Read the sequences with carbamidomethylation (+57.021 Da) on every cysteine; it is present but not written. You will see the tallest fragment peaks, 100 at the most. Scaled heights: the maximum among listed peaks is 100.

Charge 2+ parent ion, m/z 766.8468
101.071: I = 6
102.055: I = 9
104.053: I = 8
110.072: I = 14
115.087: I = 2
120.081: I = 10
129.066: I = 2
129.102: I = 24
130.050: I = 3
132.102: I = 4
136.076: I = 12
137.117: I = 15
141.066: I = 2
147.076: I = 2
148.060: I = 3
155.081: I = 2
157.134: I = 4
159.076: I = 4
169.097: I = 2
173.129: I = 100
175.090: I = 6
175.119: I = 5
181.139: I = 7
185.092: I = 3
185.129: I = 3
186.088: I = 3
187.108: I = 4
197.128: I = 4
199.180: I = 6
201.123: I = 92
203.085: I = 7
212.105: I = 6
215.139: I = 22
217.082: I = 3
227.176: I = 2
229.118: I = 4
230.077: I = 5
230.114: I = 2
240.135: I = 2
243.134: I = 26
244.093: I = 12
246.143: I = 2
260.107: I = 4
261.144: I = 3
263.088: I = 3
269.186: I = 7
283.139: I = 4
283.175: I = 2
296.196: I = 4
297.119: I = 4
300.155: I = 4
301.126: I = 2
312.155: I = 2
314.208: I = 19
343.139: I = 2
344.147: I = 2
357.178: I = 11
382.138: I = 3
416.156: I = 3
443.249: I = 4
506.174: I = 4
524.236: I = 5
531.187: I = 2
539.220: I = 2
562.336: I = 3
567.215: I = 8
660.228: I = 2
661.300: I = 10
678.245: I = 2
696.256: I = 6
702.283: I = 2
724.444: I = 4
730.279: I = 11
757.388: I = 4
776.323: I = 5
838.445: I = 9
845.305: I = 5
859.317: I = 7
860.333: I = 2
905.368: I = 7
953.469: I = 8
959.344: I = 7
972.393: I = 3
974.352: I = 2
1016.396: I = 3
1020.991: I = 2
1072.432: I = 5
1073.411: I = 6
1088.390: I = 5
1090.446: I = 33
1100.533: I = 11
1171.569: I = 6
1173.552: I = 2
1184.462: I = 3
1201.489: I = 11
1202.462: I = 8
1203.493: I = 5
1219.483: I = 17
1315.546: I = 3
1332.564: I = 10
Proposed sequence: SLLEGQEDHYN(deam)NL, 75%; SLLEGQEDHYNN(deam)L, 20%
Protein match: Keratin, type I cytoskeletal 19 (KRT19, P08727)
Position in protein: 382-394
Organism: Homo sapiens
Measured neutral mass: 1531.679 Da
Annotated peaks for the leading candidate: 101.071 (Q immonium), 102.055 (E immonium), 110.072 (H immonium), 132.102 (y1+), 136.076 (Y immonium), 173.129 (a2+), 186.088 (internal GQ), 199.180 (internal LL-CO), 201.123 (b2+), 215.139 (internal LE-CO), 227.176 (internal LL), 229.118 (y2-NH3+), 230.077 (internal N(deam)N), 243.134 (internal LE), 246.143 (y2+), 296.196 (b3-H2O+), 300.155 (internal LEG), 314.208 (b3+), 344.147 (y3-NH3+), 382.138 (internal EDH), 416.156 (internal DHY), 443.249 (b4+), 524.236 (y4+), 531.187 (internal DHYN(deam)), 661.300 (y5+), 757.388 (b7+), 776.323 (y6+), 905.368 (y7+), 1016.396 (y8-NH3+), 1072.432 (y9-H2O+), 1073.411 (y9-NH3+), 1090.446 (y9+), 1201.489 (y10-H2O+), 1202.462 (y10-NH3+), 1219.483 (y10+), 1315.546 (y11-NH3+), 1332.564 (y11+)

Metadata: Biological source: Homo sapiens. Sample details: material: cell lysate; method: SILAC, Q Exactive; silac pair: MCF-10A vs MCF-7. Spectra were acquired by HCD fragmentation.